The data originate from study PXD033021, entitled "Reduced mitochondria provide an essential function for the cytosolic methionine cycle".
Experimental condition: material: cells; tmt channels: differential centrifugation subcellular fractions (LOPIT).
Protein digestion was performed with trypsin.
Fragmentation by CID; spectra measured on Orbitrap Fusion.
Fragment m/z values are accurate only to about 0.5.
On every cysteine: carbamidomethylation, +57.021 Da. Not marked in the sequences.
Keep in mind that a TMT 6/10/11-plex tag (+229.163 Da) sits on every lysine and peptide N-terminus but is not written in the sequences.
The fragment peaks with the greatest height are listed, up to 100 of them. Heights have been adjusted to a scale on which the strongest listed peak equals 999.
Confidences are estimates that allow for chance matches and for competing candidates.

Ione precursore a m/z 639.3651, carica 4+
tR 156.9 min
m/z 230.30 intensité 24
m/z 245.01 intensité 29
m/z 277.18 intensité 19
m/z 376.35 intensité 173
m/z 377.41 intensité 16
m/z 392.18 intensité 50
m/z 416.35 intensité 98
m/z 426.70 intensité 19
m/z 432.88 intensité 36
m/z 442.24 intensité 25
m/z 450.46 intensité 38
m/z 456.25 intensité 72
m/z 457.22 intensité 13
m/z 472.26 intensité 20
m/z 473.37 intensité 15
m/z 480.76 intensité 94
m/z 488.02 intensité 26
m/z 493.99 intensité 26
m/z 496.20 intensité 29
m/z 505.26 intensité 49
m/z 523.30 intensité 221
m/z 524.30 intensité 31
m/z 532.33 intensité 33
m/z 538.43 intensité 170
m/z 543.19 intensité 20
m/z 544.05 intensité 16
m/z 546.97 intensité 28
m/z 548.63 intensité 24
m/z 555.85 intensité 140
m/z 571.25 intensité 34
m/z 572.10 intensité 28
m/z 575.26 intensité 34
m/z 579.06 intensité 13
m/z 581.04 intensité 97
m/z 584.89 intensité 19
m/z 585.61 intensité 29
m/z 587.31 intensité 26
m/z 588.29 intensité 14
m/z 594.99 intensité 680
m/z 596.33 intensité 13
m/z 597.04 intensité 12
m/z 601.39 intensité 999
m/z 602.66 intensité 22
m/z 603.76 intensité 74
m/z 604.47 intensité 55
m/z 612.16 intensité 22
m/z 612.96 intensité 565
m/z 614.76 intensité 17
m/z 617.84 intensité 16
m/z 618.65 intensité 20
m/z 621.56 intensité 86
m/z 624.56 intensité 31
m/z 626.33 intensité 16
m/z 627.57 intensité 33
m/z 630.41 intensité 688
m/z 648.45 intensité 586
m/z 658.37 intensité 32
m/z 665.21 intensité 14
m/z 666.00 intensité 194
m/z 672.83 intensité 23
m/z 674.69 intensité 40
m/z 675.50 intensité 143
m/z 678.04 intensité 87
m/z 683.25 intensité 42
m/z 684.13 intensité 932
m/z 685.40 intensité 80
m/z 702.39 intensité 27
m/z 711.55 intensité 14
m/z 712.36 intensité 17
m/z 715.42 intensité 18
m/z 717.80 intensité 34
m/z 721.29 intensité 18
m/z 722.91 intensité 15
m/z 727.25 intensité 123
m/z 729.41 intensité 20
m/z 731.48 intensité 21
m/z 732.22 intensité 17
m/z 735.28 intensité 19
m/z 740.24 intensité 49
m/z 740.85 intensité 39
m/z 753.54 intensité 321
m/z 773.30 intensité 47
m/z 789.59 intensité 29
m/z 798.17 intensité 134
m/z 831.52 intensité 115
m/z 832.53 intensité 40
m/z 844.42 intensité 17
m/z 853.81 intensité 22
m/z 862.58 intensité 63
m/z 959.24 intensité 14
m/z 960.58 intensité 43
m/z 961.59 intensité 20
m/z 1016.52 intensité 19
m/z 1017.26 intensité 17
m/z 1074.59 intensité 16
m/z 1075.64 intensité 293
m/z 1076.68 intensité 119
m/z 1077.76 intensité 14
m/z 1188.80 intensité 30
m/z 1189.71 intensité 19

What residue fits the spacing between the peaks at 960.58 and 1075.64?
The step is 115.06; aspartate (D) has residue mass 115.03 and matches it.

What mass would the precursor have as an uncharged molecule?
That works out to 2553.431 Da: (m/z − 1.00728) × 4.

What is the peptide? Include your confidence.
VIELFEDIAANKDDFK
Assignment confidence: 99%

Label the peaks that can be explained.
{"376.35": "y1", "523.30": "y2", "753.54": "y4", "555.85": "y5++", "612.96": "y6++", "648.45": "y7++", "684.13": "y8++", "798.17": "y10++", "862.58": "y11++", "442.24": "b2", "571.25": "b3", "831.52": "b5", "416.35": "b5++", "960.58": "b6", "480.76": "b6++", "1075.64": "b7", "538.43": "b7++", "1188.80": "b8", "594.99": "b8++", "630.41": "b9++", "666.00": "b10++", "377.41": "y1 M+1", "524.30": "y2 M+1", "832.53": "b5 M+1", "961.59": "b6 M+1", "1076.68": "b7 M+1", "1189.71": "b8 M+1"}